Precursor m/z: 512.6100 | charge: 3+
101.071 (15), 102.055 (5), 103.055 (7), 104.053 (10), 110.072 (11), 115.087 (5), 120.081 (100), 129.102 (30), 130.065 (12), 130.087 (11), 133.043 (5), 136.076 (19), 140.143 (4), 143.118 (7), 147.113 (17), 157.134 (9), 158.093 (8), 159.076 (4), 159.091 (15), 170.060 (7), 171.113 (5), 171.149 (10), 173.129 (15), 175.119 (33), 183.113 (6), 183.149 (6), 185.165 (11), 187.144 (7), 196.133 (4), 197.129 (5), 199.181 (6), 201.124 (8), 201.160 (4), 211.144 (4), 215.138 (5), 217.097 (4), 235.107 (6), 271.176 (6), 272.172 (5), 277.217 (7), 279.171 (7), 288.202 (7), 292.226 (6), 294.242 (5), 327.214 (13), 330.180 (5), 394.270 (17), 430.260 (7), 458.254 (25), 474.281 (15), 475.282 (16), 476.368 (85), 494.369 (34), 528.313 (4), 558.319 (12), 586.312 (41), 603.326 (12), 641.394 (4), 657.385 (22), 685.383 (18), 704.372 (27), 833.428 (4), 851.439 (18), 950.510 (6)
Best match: RAVMQVFTEWLR (confidence 99%)
Mods: none; Formula: C70H110N20O17S; Precursor error: +0.2 ppm; Intensity explained: 50%; Cleavages seen: 9 of 11; Measured neutral mass: 1534.808 Da
Assigned peaks:
101.071 15 imm Q
102.055 5 imm E
103.055 7 unknown
104.053 10 imm M
110.072 11 unknown
115.087 5 unknown
120.081 100 imm F
129.102 30 unknown
130.065 12 unknown
130.087 11 unknown
133.043 5 unknown
136.076 19 unknown
140.143 4 unknown
143.118 7 internal AV-CO
147.113 17 unknown
157.134 9 unknown
158.093 8 y1-NH3
159.076 4 unknown
159.091 15 imm W
170.060 7 unknown
171.113 5 internal AV
171.149 10 unknown
173.129 15 unknown
175.119 33 y1
183.113 6 unknown
183.149 6 unknown
185.165 11 unknown
187.144 7 unknown
196.133 4 unknown
197.129 5 unknown
199.181 6 unknown
201.124 8 unknown
201.160 4 unknown
211.144 4 unknown
215.138 5 unknown
217.097 4 unknown
235.107 6 unknown
271.176 6 y2-NH3
272.172 5 unknown
277.217 7 unknown
279.171 7 unknown
288.202 7 y2
292.226 6 unknown
294.242 5 unknown
327.214 13 b3
330.180 5 unknown
394.270 17 unknown
430.260 7 a4
458.254 25 b4
474.281 15 y3
475.282 16 unknown
476.368 85 unknown
494.369 34 unknown
528.313 4 unknown
558.319 12 a5
586.312 41 b5
603.326 12 y4
641.394 4 unknown
657.385 22 a6
685.383 18 b6
704.372 27 y5
833.428 4 y6-H2O
851.439 18 y6
950.510 6 y7

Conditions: The sample was obtained from Homo sapiens. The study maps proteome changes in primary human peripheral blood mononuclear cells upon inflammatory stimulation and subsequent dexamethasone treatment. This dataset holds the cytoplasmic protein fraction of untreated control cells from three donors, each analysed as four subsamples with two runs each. The sample: material: peripheral blood mononuclear cells; treatment: untreated control; extract: cytoplasmic proteins; method: LC-MS/MS, Q Exactive. Peptides were generated by digestion with trypsin. The technique used to fragment the peptides was HCD.